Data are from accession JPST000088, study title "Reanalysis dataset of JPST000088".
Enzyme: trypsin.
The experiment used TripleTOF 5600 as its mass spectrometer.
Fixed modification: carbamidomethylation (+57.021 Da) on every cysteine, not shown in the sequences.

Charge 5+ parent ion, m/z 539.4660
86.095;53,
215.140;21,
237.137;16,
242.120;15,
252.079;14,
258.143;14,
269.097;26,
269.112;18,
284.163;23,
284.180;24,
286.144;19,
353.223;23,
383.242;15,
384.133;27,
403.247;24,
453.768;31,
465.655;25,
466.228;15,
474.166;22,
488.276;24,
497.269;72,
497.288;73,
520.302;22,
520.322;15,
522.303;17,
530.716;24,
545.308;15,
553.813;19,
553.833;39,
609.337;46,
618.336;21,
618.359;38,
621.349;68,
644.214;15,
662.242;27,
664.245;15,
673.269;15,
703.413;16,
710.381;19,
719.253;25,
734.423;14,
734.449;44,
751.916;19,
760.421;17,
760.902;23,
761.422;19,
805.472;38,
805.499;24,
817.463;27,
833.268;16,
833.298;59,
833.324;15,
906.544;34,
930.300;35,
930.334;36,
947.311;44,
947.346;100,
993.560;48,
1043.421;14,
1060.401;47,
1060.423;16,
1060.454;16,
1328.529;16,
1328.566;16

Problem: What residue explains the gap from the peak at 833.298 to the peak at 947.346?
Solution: The distance between the peaks is 114.048, which fits the residue mass of asparagine (N), 114.043.

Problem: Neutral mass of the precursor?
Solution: The neutral mass is 2692.294 Da, from (m/z − 1.00728) × 5.

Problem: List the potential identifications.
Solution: {"MHDYDGNNLLDGLELSTAITHVHK": 0.99}

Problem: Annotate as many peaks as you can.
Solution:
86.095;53 immonium L/I,
215.140;21 internal IT,
237.137;16 internal HV,
242.120;15 unassigned,
252.079;14 unassigned,
258.143;14 unassigned,
269.097;26 unassigned,
269.112;18 b2,
284.163;23 unassigned,
284.180;24 unassigned,
286.144;19 internal LDG,
353.223;23 unassigned,
383.242;15 y3,
384.133;27 b3,
403.247;24 y7^2,
453.768;31 y8^2,
465.655;25 b8-NH3^2,
466.228;15 unassigned,
474.166;22 b8^2,
488.276;24 y9-H2O^2,
497.269;72 y9^2,
497.288;73 unassigned,
520.302;22 y4,
520.322;15 unassigned,
522.303;17 unassigned,
530.716;24 b9^2,
545.308;15 y15^3,
553.813;19 y10^2,
553.833;39 unassigned,
609.337;46 y11-H2O^2,
618.336;21 y11^2,
618.359;38 unassigned,
621.349;68 y5,
644.214;15 b5-H2O,
662.242;27 unassigned,
664.245;15 unassigned,
673.269;15 b12^2,
703.413;16 unassigned,
710.381;19 unassigned,
719.253;25 b6,
734.423;14 y6,
734.449;44 unassigned,
751.916;19 y14-H2O^2,
760.421;17 unassigned,
760.902;23 y14^2,
761.422;19 unassigned,
805.472;38 y7,
805.499;24 unassigned,
817.463;27 y15^2,
833.268;16 unassigned,
833.298;59 b7,
833.324;15 unassigned,
906.544;34 unassigned,
930.300;35 b8-NH3,
930.334;36 unassigned,
947.311;44 unassigned,
947.346;100 b8,
993.560;48 y9,
1043.421;14 unassigned,
1060.401;47 unassigned,
1060.423;16 b9,
1060.454;16 unassigned,
1328.529;16 b12-NH3,
1328.566;16 unassigned